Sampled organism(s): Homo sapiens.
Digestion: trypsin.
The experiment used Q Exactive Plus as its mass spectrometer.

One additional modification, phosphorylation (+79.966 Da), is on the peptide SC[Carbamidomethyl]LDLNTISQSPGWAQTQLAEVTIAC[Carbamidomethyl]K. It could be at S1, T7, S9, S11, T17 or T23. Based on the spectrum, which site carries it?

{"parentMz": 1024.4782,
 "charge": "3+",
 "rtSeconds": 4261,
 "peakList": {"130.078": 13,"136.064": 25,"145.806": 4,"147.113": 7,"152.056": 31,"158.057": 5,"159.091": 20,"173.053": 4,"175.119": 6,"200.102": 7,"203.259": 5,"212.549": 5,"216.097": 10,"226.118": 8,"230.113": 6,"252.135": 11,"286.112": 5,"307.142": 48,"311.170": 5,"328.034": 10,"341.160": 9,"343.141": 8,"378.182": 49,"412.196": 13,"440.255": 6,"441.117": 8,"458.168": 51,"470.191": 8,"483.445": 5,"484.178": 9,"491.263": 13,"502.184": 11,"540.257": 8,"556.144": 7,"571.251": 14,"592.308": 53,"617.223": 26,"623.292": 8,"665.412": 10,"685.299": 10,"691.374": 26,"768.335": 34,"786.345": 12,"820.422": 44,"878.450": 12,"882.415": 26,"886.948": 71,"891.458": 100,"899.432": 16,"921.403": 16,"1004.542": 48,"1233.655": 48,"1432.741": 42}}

With the modification on S1 there is a fit to b2 at 328.034, b3 at 441.117 and b4 at 556.144; with it on T7 there is not. b2 at 328.034, b3 at 441.117 and b4 at 556.144 can be matched with the modification on S1, but not with it on S9. Evidence: b2 at 328.034, b3 at 441.117 and b4 at 556.144. Fits S1. Does not fit S11. The modification is assigned to S1: S[Phospho]C[Carbamidomethyl]LDLNTISQSPGWAQTQLAEVTIAC[Carbamidomethyl]K.

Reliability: very high
Annotation: {"147.113": "y1", "159.091": "imm W", "200.102": "AQ internal", "216.097": "NT internal", "230.113": "QT internal", "307.142": "y2", "328.034": "b2", "341.160": "PGW internal", "343.141": "b3-H3PO4", "378.182": "y3", "412.196": "PGWA internal", "441.117": "b3", "458.168": "b4-H3PO4", "491.263": "y4", "540.257": "PGWAQ internal", "556.144": "b4", "571.251": "b5-H3PO4", "592.308": "y5", "685.299": "b6-H3PO4", "691.374": "y6", "786.345": "b7-H3PO4", "820.422": "y7", "878.450": "y16-NH3++", "886.948": "y16++", "891.458": "y8", "899.432": "b8-H3PO4", "1004.542": "y9", "1233.655": "y11", "1432.741": "y13"}